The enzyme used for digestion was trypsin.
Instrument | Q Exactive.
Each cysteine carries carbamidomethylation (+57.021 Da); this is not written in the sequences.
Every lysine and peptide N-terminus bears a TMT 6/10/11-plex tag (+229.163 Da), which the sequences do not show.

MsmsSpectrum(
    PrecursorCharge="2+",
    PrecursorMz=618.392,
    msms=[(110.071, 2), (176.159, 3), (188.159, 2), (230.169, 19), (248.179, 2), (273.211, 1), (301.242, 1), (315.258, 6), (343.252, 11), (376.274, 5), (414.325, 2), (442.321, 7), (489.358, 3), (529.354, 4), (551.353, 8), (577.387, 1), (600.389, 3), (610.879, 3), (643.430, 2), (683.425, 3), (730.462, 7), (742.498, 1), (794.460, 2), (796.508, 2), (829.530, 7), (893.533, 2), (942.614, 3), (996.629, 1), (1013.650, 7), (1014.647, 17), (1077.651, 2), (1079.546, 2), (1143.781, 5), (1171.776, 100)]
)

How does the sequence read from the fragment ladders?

Precursor (2+) at m/z 618.392: neutral mass 1234.769 Da.

The y ions, taken from the C-terminus, build up from water plus a proton (19.018):
y1 376.274: +357.256 = K(+229.16)
y2 489.358: +113.084 = L/I
y 794.460: +305.102 = residues left unassigned
y 893.533: +99.073 = V
From the final y ion to the whole peptide (MH+): 342.24 = L/I with the terminal +229.16

The b ions, taken from the N-terminus, build up from a proton (1.007):
b1 343.252: +342.245 = L/I with the terminal +229.16
b2 442.321: +99.069 = V
b3 529.354: +87.033 = S
b4 600.389: +71.035 = A
Mass difference, last b ion to MH+ minus H2O: 617.38 = residues left unassigned

Joining the ladders at b 600.389 and y 489.358: 147.04 = M(+15.99)

Assigned peptide LVSAM[Oxidation]LK, theoretical mass 1234.772 Da. The masses do not tell L from I, so that choice is not read from the ladders.

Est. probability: 99%
Labelled peaks:
ion	m/z
whole tag	230.169
b1	343.252
y5-CH4SO	730.462
y6-CH4SO	829.530
b2	442.321
a1	315.258
y1	376.274
b3	529.354
b4	600.389
y2	489.358
b5-CH4SO	683.425
y4-CH4SO	643.430
a2	414.325
y5	794.460
y6	893.533
b6-CH4SO	796.508